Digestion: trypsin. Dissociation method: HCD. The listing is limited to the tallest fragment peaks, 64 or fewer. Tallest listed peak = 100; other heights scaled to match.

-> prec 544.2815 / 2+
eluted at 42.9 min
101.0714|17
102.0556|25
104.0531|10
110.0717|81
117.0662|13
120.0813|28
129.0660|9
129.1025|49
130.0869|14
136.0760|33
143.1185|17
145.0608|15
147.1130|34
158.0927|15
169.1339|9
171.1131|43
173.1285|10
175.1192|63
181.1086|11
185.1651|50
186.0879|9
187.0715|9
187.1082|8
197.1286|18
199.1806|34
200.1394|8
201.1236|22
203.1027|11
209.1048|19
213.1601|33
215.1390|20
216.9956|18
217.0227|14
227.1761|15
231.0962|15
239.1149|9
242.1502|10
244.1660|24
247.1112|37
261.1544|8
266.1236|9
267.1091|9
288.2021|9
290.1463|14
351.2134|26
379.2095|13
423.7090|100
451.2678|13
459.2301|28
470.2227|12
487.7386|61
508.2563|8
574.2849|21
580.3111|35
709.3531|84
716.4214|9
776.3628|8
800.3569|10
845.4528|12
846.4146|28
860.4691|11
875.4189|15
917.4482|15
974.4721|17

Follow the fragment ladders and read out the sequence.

Taking the precursor at m/z 544.2815 with its charge of 2+, we get a neutral mass of 1086.548 Da.

y series from the C-terminal end, starting value H2O + H+ (19.018):
y1 175.1192: +156.1014 = R
y2 288.2021: +113.0829 = L/I
y3 451.2678: +163.0657 = Y
y4 580.3111: +129.0433 = E
y5 709.3531: +129.0420 = E
y6 846.4146: +137.0615 = H
y7 917.4482: +71.0336 = A
y8 974.4721: +57.0239 = G
Step from the final y ion to the whole peptide (MH+): 113.08 = L/I

b series (read from the N-terminus; start 1.007, a proton):
b2 171.1131: +170.1058 = a gap that fits A + V, or G + L/I (order open)
b3 242.1502: +71.0371 = A
b4 379.2095: +137.0593 = H
b5 508.2563: +129.0468 = E
b7 800.3569: +292.1006 = a gap that fits E + Y (order open)
Step from the final b ion to the whole peptide (MH+ - H2O): 269.19 = a gap that fits L/I + R (order open)

Matched to LGAHEEYIR, 1086.546 Da calc. The ladders do not distinguish L from I.

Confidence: 99%
What each peak is: 101.0714 int GA-CO; 102.0556 Imm-E; 110.0717 Imm-H; 129.0660 int GA; 136.0760 Imm-Y; 143.1185 a2; 158.0927 y1-NH3; 171.1131 b2; 175.1192 y1; 181.1086 int AH-CO; 209.1048 int AH; 239.1149 int HE-CO; 242.1502 b3; 266.1236 int GAH; 267.1091 int HE; 288.2021 y2; 351.2134 a4; 379.2095 b4; 423.7090 y6++; 451.2678 y3; 459.2301 y7++; 487.7386 y8++; 508.2563 b5; 580.3111 y4; 709.3531 y5; 800.3569 b7; 846.4146 y6; 917.4482 y7; 974.4721 y8